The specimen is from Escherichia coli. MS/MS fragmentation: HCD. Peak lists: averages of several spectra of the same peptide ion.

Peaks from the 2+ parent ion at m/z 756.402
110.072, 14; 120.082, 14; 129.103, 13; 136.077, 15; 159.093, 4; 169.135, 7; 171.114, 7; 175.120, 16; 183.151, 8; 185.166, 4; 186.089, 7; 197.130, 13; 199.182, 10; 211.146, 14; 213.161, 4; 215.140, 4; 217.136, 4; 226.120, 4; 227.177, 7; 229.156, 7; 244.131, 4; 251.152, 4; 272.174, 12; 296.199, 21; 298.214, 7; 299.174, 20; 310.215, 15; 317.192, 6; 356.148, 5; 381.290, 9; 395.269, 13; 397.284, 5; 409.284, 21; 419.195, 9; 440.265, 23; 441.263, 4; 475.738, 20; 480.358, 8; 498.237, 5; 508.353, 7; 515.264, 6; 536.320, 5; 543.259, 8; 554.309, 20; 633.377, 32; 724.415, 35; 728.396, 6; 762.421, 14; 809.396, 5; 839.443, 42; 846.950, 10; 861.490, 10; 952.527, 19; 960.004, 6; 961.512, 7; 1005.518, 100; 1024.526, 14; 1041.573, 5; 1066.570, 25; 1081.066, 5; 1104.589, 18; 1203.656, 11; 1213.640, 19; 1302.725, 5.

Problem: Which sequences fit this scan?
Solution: {"LGQFNLDGINPAPR": "99%"}

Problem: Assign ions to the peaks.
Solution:
ion	m/z
y1	175.120
y2	272.174
y4	440.265
y5	554.309
y7	724.415
y8	839.443
y9	952.527
y10	1066.570
y11	1213.640
b2	171.114
b3	299.174
b5-NH3	543.259
imm F	120.082
y4 13C	441.263

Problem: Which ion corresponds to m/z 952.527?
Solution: At m/z 952.527: y9, corresponding to the last 9 residues (LDGINPAPR), charge 1+.

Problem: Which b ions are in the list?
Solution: b2 and b3.

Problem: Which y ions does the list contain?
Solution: y1, y2, y4, y5, y7, y8, y9, y10 and y11.